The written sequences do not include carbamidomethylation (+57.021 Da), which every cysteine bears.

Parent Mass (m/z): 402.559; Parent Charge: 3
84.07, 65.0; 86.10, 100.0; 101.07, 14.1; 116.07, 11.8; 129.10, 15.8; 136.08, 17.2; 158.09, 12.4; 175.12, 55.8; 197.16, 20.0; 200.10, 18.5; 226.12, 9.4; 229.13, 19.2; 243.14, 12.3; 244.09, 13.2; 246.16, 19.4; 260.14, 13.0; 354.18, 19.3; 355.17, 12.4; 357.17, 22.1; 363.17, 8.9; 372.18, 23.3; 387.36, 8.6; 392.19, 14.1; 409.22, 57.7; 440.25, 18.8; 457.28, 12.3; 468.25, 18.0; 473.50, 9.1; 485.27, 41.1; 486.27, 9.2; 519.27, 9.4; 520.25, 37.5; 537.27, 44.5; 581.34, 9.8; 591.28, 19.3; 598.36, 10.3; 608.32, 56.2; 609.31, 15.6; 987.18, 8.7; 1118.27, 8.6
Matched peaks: y1 +R = 175.12, y2 +A = 246.16, y3 +Y = 409.22, y4 +Q = 537.27, y5 +A = 608.32, b2 +KN = 243.14, b3 +E = 372.18, b4 +I = 485.27, b5 +I = 598.36, y1-NH3 = 158.09, y2-NH3 = 229.13, y3-NH3 = 392.19, y4-H2O = 519.27, y4-NH3 = 520.25, y5-NH3 = 591.28, b2-NH3 = 226.12, b3-H2O = 354.18, b4-NH3 = 468.25, b5-NH3 = 581.34, a4 = 457.28, int(AQ) = 200.10, int(NE) = 244.09, int(NEI) = 357.17, immonium L/I = 86.10, immonium Q = 101.07, immonium Y = 136.08
Rank 1: KNEIIAQYAR [confident]
PTMs: none
Formula: C53H88N16O16
Cleavages seen: 8 of 9
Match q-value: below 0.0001
Protein match: Small ribosomal subunit protein uS15 (rpsO, Q97PI9)
Organism: Streptococcus pneumoniae
Residues whose order the peaks leave open: K1-N2

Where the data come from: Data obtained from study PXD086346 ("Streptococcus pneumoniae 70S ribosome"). Source species: Streptococcus pneumoniae TIGR4. Sample details: strain: TIGR4; material: purified 70S ribosome; genotype: wild type; extract: in-gel trypsin digest, three gel slices. The proteins had been digested by trypsin. Instrument | Q Exactive HF.